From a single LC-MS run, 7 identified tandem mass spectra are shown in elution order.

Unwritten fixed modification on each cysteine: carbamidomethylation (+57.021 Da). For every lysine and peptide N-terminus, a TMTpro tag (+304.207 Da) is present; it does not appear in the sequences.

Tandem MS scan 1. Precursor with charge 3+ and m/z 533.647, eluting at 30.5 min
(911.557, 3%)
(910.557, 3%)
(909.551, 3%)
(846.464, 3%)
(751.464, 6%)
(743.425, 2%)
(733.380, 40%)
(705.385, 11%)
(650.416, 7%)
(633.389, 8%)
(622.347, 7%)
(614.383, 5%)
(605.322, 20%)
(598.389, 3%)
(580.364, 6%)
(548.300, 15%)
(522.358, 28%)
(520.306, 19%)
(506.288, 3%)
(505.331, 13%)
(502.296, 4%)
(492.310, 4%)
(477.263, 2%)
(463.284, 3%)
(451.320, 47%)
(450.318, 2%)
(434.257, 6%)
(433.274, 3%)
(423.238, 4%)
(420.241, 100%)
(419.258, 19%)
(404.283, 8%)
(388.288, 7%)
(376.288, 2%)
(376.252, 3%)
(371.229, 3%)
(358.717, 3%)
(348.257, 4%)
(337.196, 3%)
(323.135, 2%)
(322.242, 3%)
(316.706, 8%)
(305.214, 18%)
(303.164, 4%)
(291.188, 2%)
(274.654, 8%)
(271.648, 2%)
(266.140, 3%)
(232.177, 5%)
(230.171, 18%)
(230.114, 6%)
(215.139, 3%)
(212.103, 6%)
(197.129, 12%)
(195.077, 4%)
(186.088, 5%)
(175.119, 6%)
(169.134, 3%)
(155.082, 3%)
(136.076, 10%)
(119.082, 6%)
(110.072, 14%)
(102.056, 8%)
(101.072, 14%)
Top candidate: NEGQITQAK picked at isotope +2
Chance of being right: 99%
Share of listed intensity explained: 45%; Cleavages seen: 8 of 8; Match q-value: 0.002; Precursor neutral mass: 1597.919 Da (M+2 peak)
Fragment matches:
(911.557, 3%) unassigned
(910.557, 3%) unassigned
(909.551, 3%) unassigned
(846.464, 3%) b5
(751.464, 6%) y4
(743.425, 2%) unassigned
(733.380, 40%) b4
(705.385, 11%) a4
(650.416, 7%) y3
(633.389, 8%) y3-NH3
(622.347, 7%) unassigned
(614.383, 5%) unassigned
(605.322, 20%) b3
(598.389, 3%) unassigned
(580.364, 6%) unassigned
(548.300, 15%) b2
(522.358, 28%) y2
(520.306, 19%) a2
(506.288, 3%) unassigned
(505.331, 13%) y2-NH3
(502.296, 4%) unassigned
(492.310, 4%) unassigned
(477.263, 2%) unassigned
(463.284, 3%) unassigned
(451.320, 47%) y1
(450.318, 2%) unassigned
(434.257, 6%) unassigned
(433.274, 3%) unassigned
(423.238, 4%) unassigned
(420.241, 100%) unassigned
(419.258, 19%) b1
(404.283, 8%) unassigned
(388.288, 7%) unassigned
(376.288, 2%) unassigned
(376.252, 3%) unassigned
(371.229, 3%) unassigned
(358.717, 3%) unassigned
(348.257, 4%) unassigned
(337.196, 3%) unassigned
(323.135, 2%) unassigned
(322.242, 3%) unassigned
(316.706, 8%) unassigned
(305.214, 18%) whole tag
(303.164, 4%) unassigned
(291.188, 2%) unassigned
(274.654, 8%) unassigned
(271.648, 2%) unassigned
(266.140, 3%) unassigned
(232.177, 5%) unassigned
(230.171, 18%) unassigned
(230.114, 6%) unassigned
(215.139, 3%) unassigned
(212.103, 6%) unassigned
(197.129, 12%) unassigned
(195.077, 4%) unassigned
(186.088, 5%) unassigned
(175.119, 6%) unassigned
(169.134, 3%) unassigned
(155.082, 3%) unassigned
(136.076, 10%) unassigned
(119.082, 6%) unassigned
(110.072, 14%) unassigned
(102.056, 8%) E immonium
(101.072, 14%) Q immonium

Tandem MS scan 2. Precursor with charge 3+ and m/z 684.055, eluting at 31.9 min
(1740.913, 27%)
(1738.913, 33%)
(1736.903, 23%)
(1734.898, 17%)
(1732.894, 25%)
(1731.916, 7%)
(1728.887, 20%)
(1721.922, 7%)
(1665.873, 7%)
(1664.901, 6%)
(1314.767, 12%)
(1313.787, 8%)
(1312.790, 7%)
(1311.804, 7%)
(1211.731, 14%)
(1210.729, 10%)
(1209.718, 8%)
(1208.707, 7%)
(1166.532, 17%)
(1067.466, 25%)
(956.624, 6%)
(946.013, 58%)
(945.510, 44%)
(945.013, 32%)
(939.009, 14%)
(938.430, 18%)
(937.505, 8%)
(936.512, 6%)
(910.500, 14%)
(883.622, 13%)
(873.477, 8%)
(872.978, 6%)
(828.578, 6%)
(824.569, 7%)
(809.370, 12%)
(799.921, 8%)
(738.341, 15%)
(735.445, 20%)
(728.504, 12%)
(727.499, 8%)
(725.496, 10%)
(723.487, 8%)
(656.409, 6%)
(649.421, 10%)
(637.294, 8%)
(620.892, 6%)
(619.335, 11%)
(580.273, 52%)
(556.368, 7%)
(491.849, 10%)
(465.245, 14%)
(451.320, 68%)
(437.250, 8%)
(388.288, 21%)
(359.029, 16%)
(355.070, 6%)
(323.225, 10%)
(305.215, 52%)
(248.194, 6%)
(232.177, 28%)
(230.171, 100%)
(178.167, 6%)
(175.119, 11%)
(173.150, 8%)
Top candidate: CN(deam)GTAEEVKK picked at isotope +1
Chance of being right: 90%
Share of listed intensity explained: 33%; Cleavages seen: 9 of 9; Protein's organism: Arabidopsis thaliana; Precursor neutral mass: 2049.143 Da (M+1 peak)
Fragment matches:
(1740.913, 27%) unassigned
(1738.913, 33%) unassigned
(1736.903, 23%) unassigned
(1734.898, 17%) unassigned
(1732.894, 25%) unassigned
(1731.916, 7%) unassigned
(1728.887, 20%) unassigned
(1721.922, 7%) unassigned
(1665.873, 7%) unassigned
(1664.901, 6%) unassigned
(1314.767, 12%) unassigned
(1313.787, 8%) unassigned
(1312.790, 7%) unassigned
(1311.804, 7%) y6
(1211.731, 14%) unassigned
(1210.729, 10%) unassigned
(1209.718, 8%) unassigned
(1208.707, 7%) unassigned
(1166.532, 17%) b8
(1067.466, 25%) b7
(956.624, 6%) unassigned
(946.013, 58%) unassigned
(945.510, 44%) unassigned
(945.013, 32%) unassigned
(939.009, 14%) unassigned
(938.430, 18%) b6
(937.505, 8%) unassigned
(936.512, 6%) unassigned
(910.500, 14%) unassigned
(883.622, 13%) y2
(873.477, 8%) unassigned
(872.978, 6%) unassigned
(828.578, 6%) unassigned
(824.569, 7%) unassigned
(809.370, 12%) unassigned
(799.921, 8%) b9++
(738.341, 15%) b4
(735.445, 20%) y8++
(728.504, 12%) unassigned
(727.499, 8%) unassigned
(725.496, 10%) unassigned
(723.487, 8%) unassigned
(656.409, 6%) y6++
(649.421, 10%) unassigned
(637.294, 8%) b3
(620.892, 6%) y5++
(619.335, 11%) unassigned
(580.273, 52%) b2
(556.368, 7%) y4++
(491.849, 10%) y3++
(465.245, 14%) b1
(451.320, 68%) y1
(437.250, 8%) a1
(388.288, 21%) unassigned
(359.029, 16%) unassigned
(355.070, 6%) unassigned
(323.225, 10%) unassigned
(305.215, 52%) whole tag
(248.194, 6%) unassigned
(232.177, 28%) unassigned
(230.171, 100%) unassigned
(178.167, 6%) unassigned
(175.119, 11%) unassigned
(173.150, 8%) unassigned

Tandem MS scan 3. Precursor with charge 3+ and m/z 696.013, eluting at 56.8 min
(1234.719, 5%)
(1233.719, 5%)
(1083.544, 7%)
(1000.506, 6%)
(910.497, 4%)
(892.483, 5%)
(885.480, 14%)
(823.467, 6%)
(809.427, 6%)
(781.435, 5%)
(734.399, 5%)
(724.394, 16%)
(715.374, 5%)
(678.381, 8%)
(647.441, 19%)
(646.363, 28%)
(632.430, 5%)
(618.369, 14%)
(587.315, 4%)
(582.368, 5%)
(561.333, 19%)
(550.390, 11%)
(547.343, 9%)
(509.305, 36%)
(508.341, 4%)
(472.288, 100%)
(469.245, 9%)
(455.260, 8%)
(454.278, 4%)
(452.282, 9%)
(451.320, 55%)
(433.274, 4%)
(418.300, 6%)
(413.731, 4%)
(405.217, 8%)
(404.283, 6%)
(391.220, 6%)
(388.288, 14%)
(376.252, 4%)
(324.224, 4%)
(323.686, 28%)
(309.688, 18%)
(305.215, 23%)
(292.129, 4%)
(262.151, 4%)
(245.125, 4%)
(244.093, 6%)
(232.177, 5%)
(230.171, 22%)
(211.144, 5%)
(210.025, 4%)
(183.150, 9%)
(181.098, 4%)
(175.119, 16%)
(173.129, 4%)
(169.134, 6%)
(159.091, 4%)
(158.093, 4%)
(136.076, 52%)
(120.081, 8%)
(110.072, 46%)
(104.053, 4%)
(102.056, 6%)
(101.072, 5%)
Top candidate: FGHYQM(ox)DGLQDPLSR picked at isotope +2
Chance of being right: 99%
Share of listed intensity explained: 62%; Cleavages seen: 12 of 14; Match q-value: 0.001; Precursor neutral mass: 2085.017 Da (M+2 peak)
Fragment matches:
(1234.719, 5%) unassigned
(1233.719, 5%) unassigned
(1083.544, 7%) y10-CH4SO
(1000.506, 6%) y9
(910.497, 4%) unassigned
(892.483, 5%) unassigned
(885.480, 14%) y8
(823.467, 6%) unassigned
(809.427, 6%) b4
(781.435, 5%) a4
(734.399, 5%) unassigned
(724.394, 16%) unassigned
(715.374, 5%) y6
(678.381, 8%) unassigned
(647.441, 19%) unassigned
(646.363, 28%) b3
(632.430, 5%) unassigned
(618.369, 14%) a3
(587.315, 4%) y5
(582.368, 5%) unassigned
(561.333, 19%) unassigned
(550.390, 11%) unassigned
(547.343, 9%) unassigned
(509.305, 36%) b2
(508.341, 4%) unassigned
(472.288, 100%) y4
(469.245, 9%) b5++
(455.260, 8%) y4-NH3
(454.278, 4%) y4-H2O
(452.282, 9%) b1
(451.320, 55%) unassigned
(433.274, 4%) unassigned
(418.300, 6%) unassigned
(413.731, 4%) unassigned
(405.217, 8%) b4++
(404.283, 6%) unassigned
(391.220, 6%) unassigned
(388.288, 14%) unassigned
(376.252, 4%) unassigned
(324.224, 4%) unassigned
(323.686, 28%) b3++
(309.688, 18%) unassigned
(305.215, 23%) whole tag
(292.129, 4%) internal YQ
(262.151, 4%) y2
(245.125, 4%) y2-NH3
(244.093, 6%) internal QD
(232.177, 5%) unassigned
(230.171, 22%) unassigned
(211.144, 5%) internal PL
(210.025, 4%) unassigned
(183.150, 9%) internal PL-CO
(181.098, 4%) unassigned
(175.119, 16%) y1
(173.129, 4%) unassigned
(169.134, 6%) unassigned
(159.091, 4%) unassigned
(158.093, 4%) y1-NH3
(136.076, 52%) Y immonium
(120.081, 8%) F immonium
(110.072, 46%) H immonium
(104.053, 4%) M immonium
(102.056, 6%) unassigned
(101.072, 5%) Q immonium

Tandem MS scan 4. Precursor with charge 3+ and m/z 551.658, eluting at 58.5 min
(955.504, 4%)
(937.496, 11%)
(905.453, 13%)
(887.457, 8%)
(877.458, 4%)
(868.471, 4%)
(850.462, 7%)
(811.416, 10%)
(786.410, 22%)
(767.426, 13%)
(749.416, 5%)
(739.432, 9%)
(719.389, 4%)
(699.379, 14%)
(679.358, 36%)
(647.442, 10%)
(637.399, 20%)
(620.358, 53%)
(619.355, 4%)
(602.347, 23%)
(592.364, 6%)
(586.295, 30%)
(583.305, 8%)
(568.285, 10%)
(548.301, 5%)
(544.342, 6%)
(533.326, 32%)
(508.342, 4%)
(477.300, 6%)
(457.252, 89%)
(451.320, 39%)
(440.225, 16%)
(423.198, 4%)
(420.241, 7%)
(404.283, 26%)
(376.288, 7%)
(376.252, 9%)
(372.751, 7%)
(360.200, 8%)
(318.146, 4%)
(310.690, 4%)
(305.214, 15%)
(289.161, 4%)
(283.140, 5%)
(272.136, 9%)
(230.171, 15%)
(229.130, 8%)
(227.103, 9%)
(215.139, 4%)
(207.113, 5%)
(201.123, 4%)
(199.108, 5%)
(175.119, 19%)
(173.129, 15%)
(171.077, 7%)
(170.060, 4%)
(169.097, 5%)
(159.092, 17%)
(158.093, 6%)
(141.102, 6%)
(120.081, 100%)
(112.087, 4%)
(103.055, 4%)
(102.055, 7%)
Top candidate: DYLDPPPVK picked at isotope +1
Chance of being right: 85%
Runners-up: something else 15%
Share of listed intensity explained: 11%; Cleavages seen: 6 of 8; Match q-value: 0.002; Precursor neutral mass: 1651.952 Da (M+1 peak)
Fragment matches:
(955.504, 4%) unassigned
(937.496, 11%) unassigned
(905.453, 13%) unassigned
(887.457, 8%) unassigned
(877.458, 4%) unassigned
(868.471, 4%) unassigned
(850.462, 7%) unassigned
(811.416, 10%) b4
(786.410, 22%) unassigned
(767.426, 13%) unassigned
(749.416, 5%) unassigned
(739.432, 9%) unassigned
(719.389, 4%) unassigned
(699.379, 14%) unassigned
(679.358, 36%) unassigned
(647.442, 10%) y3
(637.399, 20%) unassigned
(620.358, 53%) unassigned
(619.355, 4%) unassigned
(602.347, 23%) unassigned
(592.364, 6%) unassigned
(586.295, 30%) unassigned
(583.305, 8%) b2
(568.285, 10%) unassigned
(548.301, 5%) unassigned
(544.342, 6%) unassigned
(533.326, 32%) unassigned
(508.342, 4%) unassigned
(477.300, 6%) unassigned
(457.252, 89%) unassigned
(451.320, 39%) y1
(440.225, 16%) unassigned
(423.198, 4%) unassigned
(420.241, 7%) b1
(404.283, 26%) unassigned
(376.288, 7%) unassigned
(376.252, 9%) unassigned
(372.751, 7%) y4++
(360.200, 8%) unassigned
(318.146, 4%) unassigned
(310.690, 4%) unassigned
(305.214, 15%) whole tag
(289.161, 4%) unassigned
(283.140, 5%) unassigned
(272.136, 9%) unassigned
(230.171, 15%) unassigned
(229.130, 8%) unassigned
(227.103, 9%) unassigned
(215.139, 4%) unassigned
(207.113, 5%) unassigned
(201.123, 4%) unassigned
(199.108, 5%) unassigned
(175.119, 19%) unassigned
(173.129, 15%) unassigned
(171.077, 7%) unassigned
(170.060, 4%) unassigned
(169.097, 5%) unassigned
(159.092, 17%) unassigned
(158.093, 6%) unassigned
(141.102, 6%) unassigned
(120.081, 100%) unassigned
(112.087, 4%) unassigned
(103.055, 4%) unassigned
(102.055, 7%) unassigned

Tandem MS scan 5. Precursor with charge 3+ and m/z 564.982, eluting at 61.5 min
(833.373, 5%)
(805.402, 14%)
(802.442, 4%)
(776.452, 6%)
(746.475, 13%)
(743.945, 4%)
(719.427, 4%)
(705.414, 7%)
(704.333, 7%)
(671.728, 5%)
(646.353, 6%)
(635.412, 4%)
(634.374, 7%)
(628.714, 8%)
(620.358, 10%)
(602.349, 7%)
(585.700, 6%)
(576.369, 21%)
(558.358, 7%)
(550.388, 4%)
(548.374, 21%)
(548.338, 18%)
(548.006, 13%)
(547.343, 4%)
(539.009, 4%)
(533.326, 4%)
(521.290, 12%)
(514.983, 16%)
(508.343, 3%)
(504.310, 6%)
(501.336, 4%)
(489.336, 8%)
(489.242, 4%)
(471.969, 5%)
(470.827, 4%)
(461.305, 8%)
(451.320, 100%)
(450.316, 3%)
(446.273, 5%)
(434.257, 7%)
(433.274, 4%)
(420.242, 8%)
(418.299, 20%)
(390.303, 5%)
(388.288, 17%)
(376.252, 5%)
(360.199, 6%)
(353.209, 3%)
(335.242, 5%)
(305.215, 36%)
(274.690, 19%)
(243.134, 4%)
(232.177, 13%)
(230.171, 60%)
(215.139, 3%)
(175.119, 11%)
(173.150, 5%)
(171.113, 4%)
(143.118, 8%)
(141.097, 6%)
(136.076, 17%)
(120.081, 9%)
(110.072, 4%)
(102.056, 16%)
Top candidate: LASIGLENTEANR picked at isotope +1
Chance of being right: 99%
Share of listed intensity explained: 26%; Cleavages seen: 9 of 12; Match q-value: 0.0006; Precursor neutral mass: 1691.924 Da (M+1 peak)
Fragment matches:
(833.373, 5%) y7
(805.402, 14%) unassigned
(802.442, 4%) unassigned
(776.452, 6%) unassigned
(746.475, 13%) b5
(743.945, 4%) unassigned
(719.427, 4%) unassigned
(705.414, 7%) unassigned
(704.333, 7%) y6
(671.728, 5%) unassigned
(646.353, 6%) unassigned
(635.412, 4%) unassigned
(634.374, 7%) unassigned
(628.714, 8%) unassigned
(620.358, 10%) unassigned
(602.349, 7%) unassigned
(585.700, 6%) unassigned
(576.369, 21%) b3
(558.358, 7%) b3-H2O
(550.388, 4%) unassigned
(548.374, 21%) a3
(548.338, 18%) unassigned
(548.006, 13%) unassigned
(547.343, 4%) unassigned
(539.009, 4%) unassigned
(533.326, 4%) unassigned
(521.290, 12%) unassigned
(514.983, 16%) unassigned
(508.343, 3%) unassigned
(504.310, 6%) unassigned
(501.336, 4%) unassigned
(489.336, 8%) b2
(489.242, 4%) y4
(471.969, 5%) unassigned
(470.827, 4%) unassigned
(461.305, 8%) unassigned
(451.320, 100%) unassigned
(450.316, 3%) unassigned
(446.273, 5%) unassigned
(434.257, 7%) unassigned
(433.274, 4%) unassigned
(420.242, 8%) unassigned
(418.299, 20%) b1
(390.303, 5%) a1
(388.288, 17%) unassigned
(376.252, 5%) unassigned
(360.199, 6%) y3
(353.209, 3%) unassigned
(335.242, 5%) unassigned
(305.215, 36%) whole tag
(274.690, 19%) unassigned
(243.134, 4%) unassigned
(232.177, 13%) unassigned
(230.171, 60%) unassigned
(215.139, 3%) unassigned
(175.119, 11%) y1
(173.150, 5%) unassigned
(171.113, 4%) unassigned
(143.118, 8%) unassigned
(141.097, 6%) unassigned
(136.076, 17%) unassigned
(120.081, 9%) unassigned
(110.072, 4%) unassigned
(102.056, 16%) E immonium

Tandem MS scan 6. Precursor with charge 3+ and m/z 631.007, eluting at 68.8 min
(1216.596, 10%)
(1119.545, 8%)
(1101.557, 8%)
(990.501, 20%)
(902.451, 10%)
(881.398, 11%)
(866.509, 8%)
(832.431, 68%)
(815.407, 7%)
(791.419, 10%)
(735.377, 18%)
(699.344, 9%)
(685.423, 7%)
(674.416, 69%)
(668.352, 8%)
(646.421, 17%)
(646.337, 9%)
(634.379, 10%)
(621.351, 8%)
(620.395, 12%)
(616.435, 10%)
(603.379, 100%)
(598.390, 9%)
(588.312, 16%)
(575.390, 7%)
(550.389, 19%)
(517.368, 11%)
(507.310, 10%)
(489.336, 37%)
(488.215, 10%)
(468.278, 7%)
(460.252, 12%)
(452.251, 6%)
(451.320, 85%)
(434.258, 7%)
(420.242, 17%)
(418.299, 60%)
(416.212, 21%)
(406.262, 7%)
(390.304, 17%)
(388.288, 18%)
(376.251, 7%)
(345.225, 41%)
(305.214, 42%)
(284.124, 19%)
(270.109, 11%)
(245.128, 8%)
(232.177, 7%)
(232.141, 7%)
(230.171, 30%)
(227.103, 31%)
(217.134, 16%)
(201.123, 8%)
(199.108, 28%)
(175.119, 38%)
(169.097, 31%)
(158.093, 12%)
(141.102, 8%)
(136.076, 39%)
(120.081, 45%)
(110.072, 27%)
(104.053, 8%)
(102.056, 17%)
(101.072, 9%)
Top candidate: LANAPEGTPFQDLGR picked at isotope +1
Chance of being right: 99%
Share of listed intensity explained: 63%; Cleavages seen: 13 of 14; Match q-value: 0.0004; Precursor neutral mass: 1889.999 Da (M+1 peak)
Fragment matches:
(1216.596, 10%) y11
(1119.545, 8%) y10
(1101.557, 8%) unassigned
(990.501, 20%) y9
(902.451, 10%) unassigned
(881.398, 11%) unassigned
(866.509, 8%) unassigned
(832.431, 68%) y7
(815.407, 7%) y7-NH3
(791.419, 10%) unassigned
(735.377, 18%) y6
(699.344, 9%) unassigned
(685.423, 7%) unassigned
(674.416, 69%) b4
(668.352, 8%) unassigned
(646.421, 17%) a4
(646.337, 9%) unassigned
(634.379, 10%) unassigned
(621.351, 8%) unassigned
(620.395, 12%) unassigned
(616.435, 10%) unassigned
(603.379, 100%) b3
(598.390, 9%) unassigned
(588.312, 16%) y5
(575.390, 7%) unassigned
(550.389, 19%) unassigned
(517.368, 11%) unassigned
(507.310, 10%) unassigned
(489.336, 37%) b2
(488.215, 10%) internal PFQD
(468.278, 7%) unassigned
(460.252, 12%) y4
(452.251, 6%) unassigned
(451.320, 85%) unassigned
(434.258, 7%) unassigned
(420.242, 17%) unassigned
(418.299, 60%) b1
(416.212, 21%) unassigned
(406.262, 7%) unassigned
(390.304, 17%) a1
(388.288, 18%) unassigned
(376.251, 7%) unassigned
(345.225, 41%) y3
(305.214, 42%) whole tag
(284.124, 19%) internal PEG
(270.109, 11%) unassigned
(245.128, 8%) internal PF
(232.177, 7%) unassigned
(232.141, 7%) y2
(230.171, 30%) unassigned
(227.103, 31%) internal PE
(217.134, 16%) internal PF-CO
(201.123, 8%) unassigned
(199.108, 28%) internal TP
(175.119, 38%) y1
(169.097, 31%) internal AP
(158.093, 12%) y1-NH3
(141.102, 8%) internal AP-CO
(136.076, 39%) unassigned
(120.081, 45%) F immonium
(110.072, 27%) unassigned
(104.053, 8%) unassigned
(102.056, 17%) E immonium
(101.072, 9%) Q immonium

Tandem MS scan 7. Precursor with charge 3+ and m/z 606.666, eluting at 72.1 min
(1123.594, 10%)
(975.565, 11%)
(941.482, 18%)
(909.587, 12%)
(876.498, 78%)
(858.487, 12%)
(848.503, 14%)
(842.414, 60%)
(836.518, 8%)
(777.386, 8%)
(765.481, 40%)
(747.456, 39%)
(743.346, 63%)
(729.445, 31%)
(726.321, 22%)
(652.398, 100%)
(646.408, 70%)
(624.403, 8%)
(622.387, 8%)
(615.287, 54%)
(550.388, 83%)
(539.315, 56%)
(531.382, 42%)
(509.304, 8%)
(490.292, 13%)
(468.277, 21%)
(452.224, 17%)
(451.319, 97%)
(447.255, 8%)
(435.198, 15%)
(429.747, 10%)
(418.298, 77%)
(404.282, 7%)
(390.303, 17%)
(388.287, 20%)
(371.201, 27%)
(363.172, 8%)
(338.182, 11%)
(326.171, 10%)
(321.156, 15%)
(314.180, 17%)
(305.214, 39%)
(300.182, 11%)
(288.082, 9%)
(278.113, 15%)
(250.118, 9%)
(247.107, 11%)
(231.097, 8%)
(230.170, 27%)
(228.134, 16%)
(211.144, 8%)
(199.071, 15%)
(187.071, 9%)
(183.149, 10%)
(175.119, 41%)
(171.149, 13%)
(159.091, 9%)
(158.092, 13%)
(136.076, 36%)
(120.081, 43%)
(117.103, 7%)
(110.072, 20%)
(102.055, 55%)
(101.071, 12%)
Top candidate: LLDTEVVQYNYR picked at isotope +1
Chance of being right: 99%
Share of listed intensity explained: 54%; Cleavages seen: 11 of 11; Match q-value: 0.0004; Protein's organism: Arabidopsis thaliana; Precursor neutral mass: 1816.976 Da (M+1 peak)
Fragment matches:
(1123.594, 10%) unassigned
(975.565, 11%) b6
(941.482, 18%) y7
(909.587, 12%) unassigned
(876.498, 78%) b5
(858.487, 12%) b5-H2O
(848.503, 14%) a5
(842.414, 60%) y6
(836.518, 8%) unassigned
(777.386, 8%) unassigned
(765.481, 40%) unassigned
(747.456, 39%) b4
(743.346, 63%) y5
(729.445, 31%) b4-H2O
(726.321, 22%) y5-NH3
(652.398, 100%) unassigned
(646.408, 70%) b3
(624.403, 8%) unassigned
(622.387, 8%) unassigned
(615.287, 54%) y4
(550.388, 83%) unassigned
(539.315, 56%) unassigned
(531.382, 42%) b2
(509.304, 8%) unassigned
(490.292, 13%) unassigned
(468.277, 21%) unassigned
(452.224, 17%) y3
(451.319, 97%) unassigned
(447.255, 8%) unassigned
(435.198, 15%) y3-NH3
(429.747, 10%) unassigned
(418.298, 77%) b1
(404.282, 7%) unassigned
(390.303, 17%) a1
(388.287, 20%) unassigned
(371.201, 27%) unassigned
(363.172, 8%) unassigned
(338.182, 11%) y2
(326.171, 10%) unassigned
(321.156, 15%) y2-NH3
(314.180, 17%) unassigned
(305.214, 39%) whole tag
(300.182, 11%) unassigned
(288.082, 9%) unassigned
(278.113, 15%) internal YN
(250.118, 9%) internal YN-CO
(247.107, 11%) unassigned
(231.097, 8%) internal TE
(230.170, 27%) unassigned
(228.134, 16%) internal VQ
(211.144, 8%) unassigned
(199.071, 15%) unassigned
(187.071, 9%) unassigned
(183.149, 10%) unassigned
(175.119, 41%) y1
(171.149, 13%) unassigned
(159.091, 9%) unassigned
(158.092, 13%) y1-NH3
(136.076, 36%) Y immonium
(120.081, 43%) unassigned
(117.103, 7%) unassigned
(110.072, 20%) unassigned
(102.055, 55%) E immonium
(101.071, 12%) Q immonium

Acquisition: The specimen is from Arabidopsis thaliana. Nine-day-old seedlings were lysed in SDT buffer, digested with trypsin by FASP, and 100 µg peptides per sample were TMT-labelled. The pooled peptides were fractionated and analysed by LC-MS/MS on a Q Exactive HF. Conditions of this sample: material: seedlings; medium: MS solid medium. The peptides come from proteins digested with trypsin. Instrument and fragmentation method: Q Exactive HF, HCD.